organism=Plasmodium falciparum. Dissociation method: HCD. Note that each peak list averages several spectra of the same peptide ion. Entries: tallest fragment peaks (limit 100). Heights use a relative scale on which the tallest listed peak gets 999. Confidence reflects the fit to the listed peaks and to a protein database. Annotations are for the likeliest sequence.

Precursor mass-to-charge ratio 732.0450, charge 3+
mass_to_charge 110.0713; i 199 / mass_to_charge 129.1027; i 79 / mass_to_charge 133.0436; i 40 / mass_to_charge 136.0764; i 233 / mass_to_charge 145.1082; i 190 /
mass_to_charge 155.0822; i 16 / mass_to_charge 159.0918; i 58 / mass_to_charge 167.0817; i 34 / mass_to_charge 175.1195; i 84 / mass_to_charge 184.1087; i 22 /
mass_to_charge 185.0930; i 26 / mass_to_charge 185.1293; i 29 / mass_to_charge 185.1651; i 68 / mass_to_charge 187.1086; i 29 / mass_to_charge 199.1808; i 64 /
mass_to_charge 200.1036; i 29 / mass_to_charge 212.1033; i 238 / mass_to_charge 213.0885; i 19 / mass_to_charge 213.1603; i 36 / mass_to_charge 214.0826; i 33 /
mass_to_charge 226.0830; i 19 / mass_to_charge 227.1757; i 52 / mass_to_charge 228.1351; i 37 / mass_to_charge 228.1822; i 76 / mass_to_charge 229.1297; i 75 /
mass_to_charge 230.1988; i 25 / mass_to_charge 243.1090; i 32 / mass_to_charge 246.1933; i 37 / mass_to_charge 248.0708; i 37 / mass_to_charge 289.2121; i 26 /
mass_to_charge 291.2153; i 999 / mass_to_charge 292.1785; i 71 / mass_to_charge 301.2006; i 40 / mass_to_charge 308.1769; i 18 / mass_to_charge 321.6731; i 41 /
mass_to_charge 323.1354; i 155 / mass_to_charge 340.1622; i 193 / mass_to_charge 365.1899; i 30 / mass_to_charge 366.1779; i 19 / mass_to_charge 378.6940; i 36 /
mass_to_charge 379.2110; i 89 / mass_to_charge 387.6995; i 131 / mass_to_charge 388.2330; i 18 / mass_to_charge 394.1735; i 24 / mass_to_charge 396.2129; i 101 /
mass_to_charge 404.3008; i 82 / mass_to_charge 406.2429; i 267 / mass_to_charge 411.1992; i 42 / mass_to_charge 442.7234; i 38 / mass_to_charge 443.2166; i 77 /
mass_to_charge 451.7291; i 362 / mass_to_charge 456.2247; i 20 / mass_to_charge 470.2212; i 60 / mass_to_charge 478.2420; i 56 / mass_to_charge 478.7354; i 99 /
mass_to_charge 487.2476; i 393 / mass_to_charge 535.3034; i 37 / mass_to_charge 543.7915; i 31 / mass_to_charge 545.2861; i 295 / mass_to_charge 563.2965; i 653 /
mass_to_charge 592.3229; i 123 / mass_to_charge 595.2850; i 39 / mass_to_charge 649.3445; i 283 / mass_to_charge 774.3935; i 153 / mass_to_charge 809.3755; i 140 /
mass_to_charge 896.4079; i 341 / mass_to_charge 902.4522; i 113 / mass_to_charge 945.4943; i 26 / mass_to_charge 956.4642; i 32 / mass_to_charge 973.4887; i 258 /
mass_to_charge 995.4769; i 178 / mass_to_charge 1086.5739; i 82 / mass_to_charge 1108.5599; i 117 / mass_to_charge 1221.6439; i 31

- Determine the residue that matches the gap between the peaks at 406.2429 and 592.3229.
  A difference of 186.0800 is observed; it matches tryptophan (W), residue mass 186.0793.

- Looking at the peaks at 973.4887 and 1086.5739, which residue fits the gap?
  Gap of 113.0852 observed, consistent with residue mass 113.0841 for leucine or isoleucine (L/I).

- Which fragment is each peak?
  291.22 (y1) | 406.24 (y2) | 592.32 (y3) | 649.34 (y4) | 809.38 (y5) | 896.41 (y6) | 995.48 (y7) | 1108.56 (y8) | 1221.64 (y9) | 292.18 (b1) | 379.21 (b2) | 563.30 (b4) | 774.39 (b6) | 902.45 (b7) | 973.49 (b8) | 1086.57 (b9) | 388.23 (y2-H2O) | 545.29 (b4-H2O) | 956.46 (b8-NH3) | 535.30 (a4) | 945.49 (a8) | 167.08 (internal-SP-H2O) | 184.11 (internal-PN-CO) | 185.09 (internal-SP) | 185.13 (internal-AI) | 185.17 (internal-IV-CO) | 187.11 (internal-VS) | 199.18 (internal-II-CO) | 200.10 (internal-QA) | 212.10 (internal-PN) | 213.16 (internal-IV) | 227.18 (internal-II) | 243.11 (internal-NQ) | 248.07 (internal-SC[+57.0215]) | 340.16 (internal-PNQ) | 411.20 (internal-PNQA) | 595.29 (internal-PSPNQA) | 133.04 (imm. C(cam)) | 159.09 (imm. W) | 145.11 (whole tag)

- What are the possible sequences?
  1. [+144.1021]-FSPSPNQAIIVSC[+57.0215]GWDK[+144.1021] 99%